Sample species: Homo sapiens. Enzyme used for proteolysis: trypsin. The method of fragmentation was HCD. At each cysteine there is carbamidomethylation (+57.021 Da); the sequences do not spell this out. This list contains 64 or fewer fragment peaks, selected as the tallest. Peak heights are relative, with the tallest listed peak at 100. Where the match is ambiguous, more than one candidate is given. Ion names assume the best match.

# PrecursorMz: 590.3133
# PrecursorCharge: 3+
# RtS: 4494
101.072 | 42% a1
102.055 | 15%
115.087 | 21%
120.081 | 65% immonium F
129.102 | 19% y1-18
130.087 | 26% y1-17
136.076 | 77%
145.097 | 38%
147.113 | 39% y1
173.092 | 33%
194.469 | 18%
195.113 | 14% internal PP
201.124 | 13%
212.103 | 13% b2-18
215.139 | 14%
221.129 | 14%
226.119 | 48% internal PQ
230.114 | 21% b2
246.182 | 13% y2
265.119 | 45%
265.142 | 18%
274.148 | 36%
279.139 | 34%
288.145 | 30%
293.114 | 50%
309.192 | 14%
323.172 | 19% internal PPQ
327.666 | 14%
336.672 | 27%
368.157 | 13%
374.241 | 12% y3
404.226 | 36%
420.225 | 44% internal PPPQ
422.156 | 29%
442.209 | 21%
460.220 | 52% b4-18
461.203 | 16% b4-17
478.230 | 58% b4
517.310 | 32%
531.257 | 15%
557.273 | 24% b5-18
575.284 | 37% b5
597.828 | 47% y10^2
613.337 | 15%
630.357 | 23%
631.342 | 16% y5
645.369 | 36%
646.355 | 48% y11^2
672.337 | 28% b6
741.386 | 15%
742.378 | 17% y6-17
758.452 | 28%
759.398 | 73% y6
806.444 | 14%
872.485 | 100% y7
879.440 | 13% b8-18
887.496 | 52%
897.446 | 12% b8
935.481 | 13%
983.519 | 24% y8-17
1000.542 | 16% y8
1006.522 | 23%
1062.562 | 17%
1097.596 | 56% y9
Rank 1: QTFTPPPQLQQ[+0.9840]QQVK - 45%; alternatively QTFTPPPQLQQQ[+0.9840]QVK - 35%; alternatively QTFTPPPQLQ[+0.9840]QQQVK - 20%